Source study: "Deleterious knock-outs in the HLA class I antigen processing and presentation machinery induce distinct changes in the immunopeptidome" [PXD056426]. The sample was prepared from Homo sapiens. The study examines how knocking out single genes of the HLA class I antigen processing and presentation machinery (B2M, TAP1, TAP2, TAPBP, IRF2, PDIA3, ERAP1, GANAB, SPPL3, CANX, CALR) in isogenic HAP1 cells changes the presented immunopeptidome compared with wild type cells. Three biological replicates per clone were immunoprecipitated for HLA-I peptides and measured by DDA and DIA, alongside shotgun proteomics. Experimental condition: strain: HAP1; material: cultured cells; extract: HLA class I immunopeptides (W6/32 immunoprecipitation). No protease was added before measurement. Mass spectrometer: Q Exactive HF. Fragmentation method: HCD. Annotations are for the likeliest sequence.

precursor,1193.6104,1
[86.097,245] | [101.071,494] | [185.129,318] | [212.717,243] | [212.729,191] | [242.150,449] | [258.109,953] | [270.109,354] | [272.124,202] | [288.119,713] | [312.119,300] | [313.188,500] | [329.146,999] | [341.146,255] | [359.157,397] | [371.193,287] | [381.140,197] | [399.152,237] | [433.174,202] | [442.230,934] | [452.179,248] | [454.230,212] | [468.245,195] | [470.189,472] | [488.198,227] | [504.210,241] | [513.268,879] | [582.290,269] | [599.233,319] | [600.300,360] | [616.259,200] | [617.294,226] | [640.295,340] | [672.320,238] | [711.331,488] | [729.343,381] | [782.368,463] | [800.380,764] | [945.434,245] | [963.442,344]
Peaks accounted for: 185.13 -> b_2 +AL, 313.19 -> b_3 +Q, 442.23 -> b_4 +E, 513.27 -> b_5 +A, 600.30 -> b_6 +S, 729.34 -> b_7 +E, 800.38 -> b_8 +A, 963.44 -> b_9 +Y, 582.29 -> b_6-18, 711.33 -> b_7-18, 782.37 -> b_8-18, 945.43 -> b_9-18, 270.11 -> EAS-18 internal, 288.12 -> EAS internal, 329.15 -> QEA internal, 359.16 -> ASEA internal, 371.19 -> LQE internal, 86.10 -> immonium L/I, 101.07 -> immonium Q
Hits:
- ALQEASEAYLV (confidence 0.99)
Molecular formula: C53H84N12O19 | Calculated monoisotopic mass: 1192.5976 Da | Share of listed intensity explained: 61% | Cleavages seen: 8 of 10 | Residues whose order the peaks leave open: A1-L2, L10-V11